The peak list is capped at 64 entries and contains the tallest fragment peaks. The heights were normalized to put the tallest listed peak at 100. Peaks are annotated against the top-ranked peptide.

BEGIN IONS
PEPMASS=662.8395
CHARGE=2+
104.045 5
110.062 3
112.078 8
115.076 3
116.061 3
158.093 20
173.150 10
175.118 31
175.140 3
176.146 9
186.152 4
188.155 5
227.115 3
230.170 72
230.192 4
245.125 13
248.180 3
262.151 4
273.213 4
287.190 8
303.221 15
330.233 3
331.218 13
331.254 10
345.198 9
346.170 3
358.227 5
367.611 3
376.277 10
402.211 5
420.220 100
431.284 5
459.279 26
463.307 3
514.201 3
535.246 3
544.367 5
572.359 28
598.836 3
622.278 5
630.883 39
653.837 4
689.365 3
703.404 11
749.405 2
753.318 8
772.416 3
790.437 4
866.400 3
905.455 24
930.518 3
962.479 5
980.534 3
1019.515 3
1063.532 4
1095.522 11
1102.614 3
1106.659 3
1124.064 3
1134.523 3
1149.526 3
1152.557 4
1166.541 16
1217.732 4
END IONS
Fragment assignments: y1 +R 175.118; y2 +S 262.151; y4 +GT 420.220; y5 +D 535.246; y6 +S 622.278; y7 +M 753.318; y8 +L 866.400; b1 +(+229.16)-T 331.218; b2 +Q 459.279; b3 +L 572.359; b4 +M 703.404; b5 +S 790.437; b6 +D 905.455; b7 +G 962.479; b8 +T 1063.532; y1-NH3 158.093; y2-NH3 245.125; y3-NH3 346.170; y4-H2O 402.211; b5-H2O 772.416; a1 303.221; a2 431.284; a3 544.367; p-H2O++ 653.837; cleaved tag 230.170
Match: (+229.16)-TQLMSDGTSR (99%)
Modifications: a TMT 6/10/11-plex tag on the N-terminus
Molecular formula: C50[13C]4H94N15[15N]O20S
Error: -0.8 ppm
Share of listed intensity explained: 65%
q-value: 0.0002
Order taken from the database: none

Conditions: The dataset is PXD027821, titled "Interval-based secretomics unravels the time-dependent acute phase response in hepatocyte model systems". The analysed material came from Homo sapiens. The study measures time-resolved protein secretion of the hepatocyte cell lines HepG2 and HepaRG after acute-phase stimulation with IL1b or IL6, using short serum-free collection windows over several days. It also tests ADAM and matrix metalloprotease inhibitors, such as TAPI-0, for their effect on cell surface shedding. Samples were multiplexed with TMT labels. The sample: material: secretome (cell culture supernatant). Protein cleavage by trypsin. Analysis was carried out on Q Exactive.